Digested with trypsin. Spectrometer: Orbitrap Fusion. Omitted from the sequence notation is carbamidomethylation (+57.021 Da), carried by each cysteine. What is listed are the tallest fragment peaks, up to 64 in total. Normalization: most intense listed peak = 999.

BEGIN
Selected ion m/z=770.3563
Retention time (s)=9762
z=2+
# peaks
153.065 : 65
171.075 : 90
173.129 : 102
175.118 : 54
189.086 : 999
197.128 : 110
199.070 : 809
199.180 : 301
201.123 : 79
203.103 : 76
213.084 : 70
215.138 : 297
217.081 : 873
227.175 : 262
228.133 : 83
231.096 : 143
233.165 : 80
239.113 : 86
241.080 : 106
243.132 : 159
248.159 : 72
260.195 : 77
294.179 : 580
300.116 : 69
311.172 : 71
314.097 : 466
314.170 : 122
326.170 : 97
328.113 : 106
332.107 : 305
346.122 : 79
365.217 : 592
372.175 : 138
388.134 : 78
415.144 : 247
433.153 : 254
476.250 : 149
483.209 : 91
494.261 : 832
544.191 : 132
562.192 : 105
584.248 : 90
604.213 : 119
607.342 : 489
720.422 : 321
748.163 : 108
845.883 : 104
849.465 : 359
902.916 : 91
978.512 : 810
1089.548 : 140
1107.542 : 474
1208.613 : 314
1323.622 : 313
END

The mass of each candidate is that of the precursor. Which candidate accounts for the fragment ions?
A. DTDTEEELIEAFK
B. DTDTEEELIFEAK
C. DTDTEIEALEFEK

The answer is A, DTDTEEELIEAFK. The matched b and y ions number 14 for A, 12 for B and 8 for C.

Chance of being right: 99%
Peaks accounted for:
189.09	a2
199.07	b2-H2O
199.18	internal-LI-CO
203.10	internal-TE-CO
213.08	internal-TE-H2O
215.14	internal-EL-CO
217.08	b2
227.18	internal-LI
231.10	internal-TE
243.13	internal-EL
294.18	y2
314.10	b3-H2O
314.17	internal-IEA
328.11	internal-DTE-H2O
332.11	b3
346.12	internal-DTE
365.22	y3
372.18	internal-EEL
388.13	internal-EEE
415.14	b4-H2O
433.15	b4
476.25	y4-H2O
494.26	y4
544.19	b5-H2O
562.19	b5
607.34	y5
720.42	y6
849.47	y7
978.51	y8
1089.55	y9-H2O
1107.54	y9
1208.61	y10
1323.62	y11